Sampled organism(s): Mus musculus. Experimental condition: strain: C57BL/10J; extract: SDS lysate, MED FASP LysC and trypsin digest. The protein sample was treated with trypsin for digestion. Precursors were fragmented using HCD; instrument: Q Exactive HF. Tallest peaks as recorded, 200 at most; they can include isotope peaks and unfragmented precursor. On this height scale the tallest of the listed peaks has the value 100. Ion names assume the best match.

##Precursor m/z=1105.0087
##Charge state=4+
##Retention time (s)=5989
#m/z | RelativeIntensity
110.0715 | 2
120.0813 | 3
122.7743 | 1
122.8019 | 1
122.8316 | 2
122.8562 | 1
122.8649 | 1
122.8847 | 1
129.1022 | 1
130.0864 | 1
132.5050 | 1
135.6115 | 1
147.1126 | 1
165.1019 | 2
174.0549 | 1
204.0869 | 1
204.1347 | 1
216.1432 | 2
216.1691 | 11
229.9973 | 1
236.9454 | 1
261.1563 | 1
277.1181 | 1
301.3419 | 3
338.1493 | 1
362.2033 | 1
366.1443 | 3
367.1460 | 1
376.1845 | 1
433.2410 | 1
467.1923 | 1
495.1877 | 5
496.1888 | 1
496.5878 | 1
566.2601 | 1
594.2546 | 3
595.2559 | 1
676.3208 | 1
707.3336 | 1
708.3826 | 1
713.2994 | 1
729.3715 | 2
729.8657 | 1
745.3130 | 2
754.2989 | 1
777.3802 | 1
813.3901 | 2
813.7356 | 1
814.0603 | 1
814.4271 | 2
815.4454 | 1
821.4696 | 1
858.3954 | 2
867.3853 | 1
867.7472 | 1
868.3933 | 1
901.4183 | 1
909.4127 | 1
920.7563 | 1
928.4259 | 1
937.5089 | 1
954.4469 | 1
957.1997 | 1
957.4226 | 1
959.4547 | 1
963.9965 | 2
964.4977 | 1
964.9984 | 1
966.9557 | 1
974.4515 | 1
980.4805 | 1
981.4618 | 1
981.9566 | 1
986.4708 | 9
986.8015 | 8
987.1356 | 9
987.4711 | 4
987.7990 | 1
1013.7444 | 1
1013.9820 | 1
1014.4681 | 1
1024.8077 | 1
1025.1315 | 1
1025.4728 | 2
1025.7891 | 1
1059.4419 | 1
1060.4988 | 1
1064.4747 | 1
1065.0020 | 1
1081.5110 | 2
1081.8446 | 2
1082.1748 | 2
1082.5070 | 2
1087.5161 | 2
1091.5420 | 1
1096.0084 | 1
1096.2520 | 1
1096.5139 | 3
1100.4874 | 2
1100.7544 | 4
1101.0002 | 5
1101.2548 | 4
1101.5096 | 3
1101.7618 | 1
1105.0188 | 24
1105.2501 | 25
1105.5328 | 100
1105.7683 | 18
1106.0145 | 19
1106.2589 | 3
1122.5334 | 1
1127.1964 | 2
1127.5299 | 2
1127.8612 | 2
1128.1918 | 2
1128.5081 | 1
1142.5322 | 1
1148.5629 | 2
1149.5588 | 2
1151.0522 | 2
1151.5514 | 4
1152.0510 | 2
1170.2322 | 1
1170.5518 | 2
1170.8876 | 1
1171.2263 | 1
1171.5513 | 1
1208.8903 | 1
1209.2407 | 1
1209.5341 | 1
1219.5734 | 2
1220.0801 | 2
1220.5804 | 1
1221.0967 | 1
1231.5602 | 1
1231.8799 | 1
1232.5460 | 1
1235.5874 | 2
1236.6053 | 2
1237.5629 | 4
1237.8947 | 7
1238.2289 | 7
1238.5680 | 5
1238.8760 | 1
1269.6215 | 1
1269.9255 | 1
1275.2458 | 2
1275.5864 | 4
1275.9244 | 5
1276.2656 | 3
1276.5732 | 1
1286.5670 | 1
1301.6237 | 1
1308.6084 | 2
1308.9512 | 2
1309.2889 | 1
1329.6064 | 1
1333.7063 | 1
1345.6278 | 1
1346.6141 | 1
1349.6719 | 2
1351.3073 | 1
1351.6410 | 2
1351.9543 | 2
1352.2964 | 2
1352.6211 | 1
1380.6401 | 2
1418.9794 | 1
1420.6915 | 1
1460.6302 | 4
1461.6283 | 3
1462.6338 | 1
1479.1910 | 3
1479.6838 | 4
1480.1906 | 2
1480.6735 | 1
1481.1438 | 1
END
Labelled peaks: y(1)+ +K 147.1126, y(2)+ +G 204.1347, y(3)+ +G 261.1563, y(4)+ +T 362.2033, y(5)+ +A 433.2410, y(7)+ +NE 676.3208, y(12)+ 1301.6237, y(13)++ +R 729.3715, y(17)++ 963.9965, y(20)++ +DSD 1122.5334, y(21)++ +G 1151.0522, y(22)++ +H 1219.5734, y(22)+++ 813.3901, y(23)+++ +Y 867.7472, y(24)+++ +T 901.4183, y(27)++ +PTG 1479.1910, y(27)+++ 986.4708, y(28)+++ +D 1024.8077, y(30)+++ +GI 1081.5110, y(31)+++ +H 1127.1964, y(32)+++ +E 1170.2322, y(34)+++ +SD 1237.5629, y(35)+++ +I 1275.2458, y(36)++++ +V 981.4618, y(37)+++ +E 1351.3073, b(2)+ +FW(diox) 366.1443, b(3)+ +E 495.1877, b(4)+ +V 594.2546, b(5)+ +I 707.3336, b(7)+ +SD 909.4127, b(10)+ +EHG 1232.5460, b(11)+ +I 1345.6278, b(12)+ +D 1460.6302, b(15)++ +PTG 858.3954, y(1)-H2O+ 129.1022, y(1)-NH3+ 130.0864, y(11)-H2O+ 1170.5518, y(21)-NH3++ 1142.5322, a(2)+ 338.1493, a(3)+ 467.1923, a(4)+ 566.2601, p-H2O++++ 1100.4874, p-NH3++++ 1100.7544, imm(H) 110.0715, imm(F) 120.0813, b(2)+ isotope 367.1460, b(3)+ isotope 496.1888, b(4)+ isotope 595.2559, y(17)++ isotope 964.4977, y(17)++ 2nd isotope 964.9984, y(27)+++ isotope 986.8015, y(27)+++ 2nd isotope 987.1356, y(27)+++ 3rd isotope 987.4711, y(30)+++ isotope 1081.8446, y(30)+++ 2nd isotope 1082.1748, y(30)+++ 3rd isotope 1082.5070, p-NH3++++ isotope 1101.0002, p-NH3++++ 2nd isotope 1101.2548, p-NH3++++ 3rd isotope 1101.5096, y(31)+++ isotope 1127.5299, y(31)+++ 2nd isotope 1127.8612, y(31)+++ 3rd isotope 1128.1918, y(21)++ isotope 1151.5514, y(21)++ 2nd isotope 1152.0510, y(11)-H2O+ isotope 1171.5513, y(22)++ isotope 1220.0801, y(22)++ 2nd isotope 1220.5804, y(34)+++ isotope 1237.8947, y(34)+++ 2nd isotope 1238.2289, y(34)+++ 3rd isotope 1238.5680, y(35)+++ isotope 1275.5864, y(35)+++ 2nd isotope 1275.9244, y(35)+++ 3rd isotope 1276.2656, y(37)+++ isotope 1351.6410, b(12)+ isotope 1461.6283, b(12)+ 2nd isotope 1462.6338, y(27)++ isotope 1479.6838, y(27)++ 2nd isotope 1480.1906
Interpretation: FW(diox)EVISDEHGIDPTGTYHGDSDLQLDRISVYYNEATGGK
Probability correct: 90%
Modifications: dioxidation on W2
Calculated monoisotopic mass: 4416.0095 Da
Error: -0.9 ppm
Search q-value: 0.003
Protein: Tubulin beta-5 chain (Tubb5, P99024)
Protein positions: 20-58
Order not shown by the fragments: F1-W2, S6-D7, P13-G15, D20-D22, L23-D26, I28-Y32, N33-E34